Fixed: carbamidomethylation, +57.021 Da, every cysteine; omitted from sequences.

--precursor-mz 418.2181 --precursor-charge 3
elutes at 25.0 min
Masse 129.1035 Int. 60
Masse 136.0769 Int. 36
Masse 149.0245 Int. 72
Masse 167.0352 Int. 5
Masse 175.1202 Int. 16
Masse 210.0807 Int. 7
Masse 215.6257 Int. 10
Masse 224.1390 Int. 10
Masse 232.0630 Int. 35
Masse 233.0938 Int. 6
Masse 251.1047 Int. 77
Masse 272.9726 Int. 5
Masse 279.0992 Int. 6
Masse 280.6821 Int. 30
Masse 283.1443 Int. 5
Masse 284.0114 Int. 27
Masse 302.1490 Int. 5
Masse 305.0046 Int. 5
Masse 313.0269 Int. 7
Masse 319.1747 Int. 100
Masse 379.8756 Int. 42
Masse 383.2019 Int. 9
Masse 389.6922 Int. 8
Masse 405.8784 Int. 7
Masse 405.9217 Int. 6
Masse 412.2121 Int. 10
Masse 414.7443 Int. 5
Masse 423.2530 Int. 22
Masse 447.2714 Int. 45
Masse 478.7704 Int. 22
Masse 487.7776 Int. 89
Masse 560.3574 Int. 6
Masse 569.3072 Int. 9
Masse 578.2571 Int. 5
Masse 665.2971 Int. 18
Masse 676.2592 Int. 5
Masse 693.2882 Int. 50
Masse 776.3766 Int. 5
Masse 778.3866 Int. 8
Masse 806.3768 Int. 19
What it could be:
- DYEREIKGSR	high
Modifications: none
Precursor error: +9.3 ppm
Matched intensity: 70%
Bond coverage: 7 of 9
Organism: Homo sapiens
Stretches of unproven order: R4-E5, G8-S9
Matched peaks:
mz,ion
136.0769,Imm-Y
175.1202,y1
215.6257,y4-NH3^2+
224.1390,y4^2+
251.1047,a2
279.0992,b2
280.6821,y5^2+
302.1490,y3-NH3
319.1747,y3
379.8756,y9^3+
412.2121,precursor-H2O^3+
414.7443,y7-NH3^2+
423.2530,y7^2+
447.2714,y4
478.7704,y8-H2O^2+
487.7776,y8^2+
560.3574,y5
569.3072,y9^2+
578.2571,internal-YERE
665.2971,a5
676.2592,b5-NH3
693.2882,b5
806.3768,b6

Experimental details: This one is from Homo sapiens. Digested with trypsin. Precursor fragmentation: HCD.